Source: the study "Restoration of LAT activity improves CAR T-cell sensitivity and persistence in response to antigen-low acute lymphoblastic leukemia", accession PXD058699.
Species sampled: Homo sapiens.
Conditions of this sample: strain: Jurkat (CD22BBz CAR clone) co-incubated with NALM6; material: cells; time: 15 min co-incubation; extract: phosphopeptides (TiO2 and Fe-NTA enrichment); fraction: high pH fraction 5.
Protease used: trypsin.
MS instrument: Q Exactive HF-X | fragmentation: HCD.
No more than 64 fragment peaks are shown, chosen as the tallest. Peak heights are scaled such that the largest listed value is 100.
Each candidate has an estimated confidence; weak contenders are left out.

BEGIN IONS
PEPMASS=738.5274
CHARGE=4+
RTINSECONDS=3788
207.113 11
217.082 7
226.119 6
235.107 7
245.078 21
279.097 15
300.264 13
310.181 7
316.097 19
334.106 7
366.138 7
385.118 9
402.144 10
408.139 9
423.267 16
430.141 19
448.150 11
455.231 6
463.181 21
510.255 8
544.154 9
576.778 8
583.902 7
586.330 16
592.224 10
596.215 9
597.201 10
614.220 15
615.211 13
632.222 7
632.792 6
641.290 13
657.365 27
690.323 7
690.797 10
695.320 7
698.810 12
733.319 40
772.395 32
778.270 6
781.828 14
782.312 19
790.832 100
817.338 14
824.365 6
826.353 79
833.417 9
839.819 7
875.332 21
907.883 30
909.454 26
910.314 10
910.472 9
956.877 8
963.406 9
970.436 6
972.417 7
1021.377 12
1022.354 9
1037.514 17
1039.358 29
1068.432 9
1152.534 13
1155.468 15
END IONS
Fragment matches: 207.113 -> internal YA-CO; 217.082 -> internal DE-CO; 235.107 -> internal YA; 245.078 -> internal DE; 279.097 -> internal YD; 310.181 -> y2; 316.097 -> b3-H2O; 334.106 -> b3; 408.139 -> internal YDE; 423.267 -> y3; 430.141 -> b4-H2O; 448.150 -> b4; 455.231 -> y7 2+; 463.181 -> internal PSYD; 510.255 -> y8-H2O 2+; 576.778 -> y9 2+; 583.902 -> y14 3+; 586.330 -> y4; 592.224 -> internal PSYDE; 614.220 -> b6-H2O; 615.211 -> b6-NH3; 632.792 -> y10-NH3 2+; 641.290 -> y10 2+; 657.365 -> y5; 698.810 -> y11 2+; 733.319 -> y12-H3PO4 2+; 772.395 -> y6; 778.270 -> b7-NH3; 782.312 -> y12 2+; 790.832 -> y13-H3PO4 2+; 826.353 -> y14-H3PO4 2+; 839.819 -> y13 2+; 875.332 -> y14 2+; 907.883 -> y15-H3PO4 2+; 909.454 -> y7; 910.314 -> b8; 956.877 -> y15 2+; 972.417 -> y16-H3PO4 2+; 1021.377 -> y16 2+; 1022.354 -> b9-NH3; 1037.514 -> y8; 1039.358 -> b9; 1152.534 -> y9
Best hit: EGM(+15.99)NPSYDEYADS(+79.97)DEDQHDAYLER(+6.02) - near certain, 99%
Modified residues: oxidation on M3, phosphorylation on S13 and a heavy SILAC label on R24; Monoisotopic mass: 2950.0856 Da; Error: -1.7 ppm; Explained intensity: 80%; Bonds covered: 17 of 23; Stretches of unproven order: E1-M3, P5-D8, E23-R24